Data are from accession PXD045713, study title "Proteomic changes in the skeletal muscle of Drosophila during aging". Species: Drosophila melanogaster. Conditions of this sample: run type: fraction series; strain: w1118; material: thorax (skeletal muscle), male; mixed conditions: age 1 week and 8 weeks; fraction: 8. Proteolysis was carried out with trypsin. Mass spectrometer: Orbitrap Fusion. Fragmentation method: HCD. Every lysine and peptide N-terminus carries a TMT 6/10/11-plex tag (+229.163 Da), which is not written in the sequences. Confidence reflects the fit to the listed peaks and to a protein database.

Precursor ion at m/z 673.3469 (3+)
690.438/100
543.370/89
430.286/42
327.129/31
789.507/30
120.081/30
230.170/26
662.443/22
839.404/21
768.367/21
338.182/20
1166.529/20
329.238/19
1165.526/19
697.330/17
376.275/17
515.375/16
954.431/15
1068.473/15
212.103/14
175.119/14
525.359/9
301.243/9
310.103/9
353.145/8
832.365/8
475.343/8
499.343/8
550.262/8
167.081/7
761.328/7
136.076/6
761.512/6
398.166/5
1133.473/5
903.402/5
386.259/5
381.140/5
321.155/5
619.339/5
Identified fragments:
m/z 175.119: y1
m/z 338.182: y2
m/z 761.328: y5
m/z 832.365: y6
m/z 903.402: y7
m/z 329.238: b1
m/z 430.286: b2
m/z 543.370: b3
m/z 690.438: b4
m/z 789.507: b5
m/z 321.155: y2-NH3
m/z 550.262: y4-CH4SO
m/z 697.330: y5-CH4SO
m/z 768.367: y6-CH4SO
m/z 839.404: y7-CH4SO
m/z 954.431: y8-CH4SO
m/z 1068.473: y9-CH4SO
m/z 1165.526: y10-CH4SO
m/z 525.359: b3-H2O
m/z 301.243: a1
m/z 515.375: a3
m/z 662.443: a4
m/z 761.512: a5
m/z 212.103: int(PN)
m/z 327.129: int(PND)
m/z 398.166: int(PNDA)
m/z 120.081: F immonium
m/z 136.076: Y immonium
m/z 230.170: tag ion
m/z 1166.529: y10-CH4SO isotope
Top hit: VTLFVPNDAAFM(ox)EYR [0.99]
Modifications: oxidation on M12
Molecular formula: C90[13C]4H141N20[15N]O26S
Calculated mass: 2017.0182 Da
Error: +0.3 ppm
Share of listed intensity explained: 89%
Bond coverage: 10 of 14
Residues the ladder does not order: P6-D8, F11-E13